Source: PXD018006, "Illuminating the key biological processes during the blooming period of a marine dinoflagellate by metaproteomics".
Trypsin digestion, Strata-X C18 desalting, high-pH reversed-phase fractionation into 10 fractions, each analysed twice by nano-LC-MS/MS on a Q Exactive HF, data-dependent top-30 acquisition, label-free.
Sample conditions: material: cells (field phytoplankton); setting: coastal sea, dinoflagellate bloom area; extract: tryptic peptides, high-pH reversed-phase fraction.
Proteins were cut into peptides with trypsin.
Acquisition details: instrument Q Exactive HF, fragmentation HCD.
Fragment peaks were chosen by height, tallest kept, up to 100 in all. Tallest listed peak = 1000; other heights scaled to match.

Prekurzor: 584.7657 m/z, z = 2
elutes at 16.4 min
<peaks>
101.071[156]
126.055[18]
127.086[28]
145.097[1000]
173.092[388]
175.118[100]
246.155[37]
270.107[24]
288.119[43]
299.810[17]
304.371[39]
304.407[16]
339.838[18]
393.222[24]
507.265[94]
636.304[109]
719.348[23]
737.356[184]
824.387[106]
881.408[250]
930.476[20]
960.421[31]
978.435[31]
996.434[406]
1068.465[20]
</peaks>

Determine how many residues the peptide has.
Its length is 11 residues.

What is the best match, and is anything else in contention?
TADGSTENFAR
Chance of being right: 99%

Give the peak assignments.
a2+ (145.097) | b2+ (173.092) | y1+ (175.118) | y2+ (246.155) | b3-H2O+ (270.107) | b3+ (288.119) | y3+ (393.222) | y4+ (507.265) | y5+ (636.304) | y6-H2O+ (719.348) | y6+ (737.356) | y7+ (824.387) | y8+ (881.408) | y9+ (996.434)

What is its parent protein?
Uncharacterized protein (PCOR1329_LOCUS16203, A0ABN9R5W7, Prorocentrum cordatum), residues 122 to 132 (shared; other genes: 22).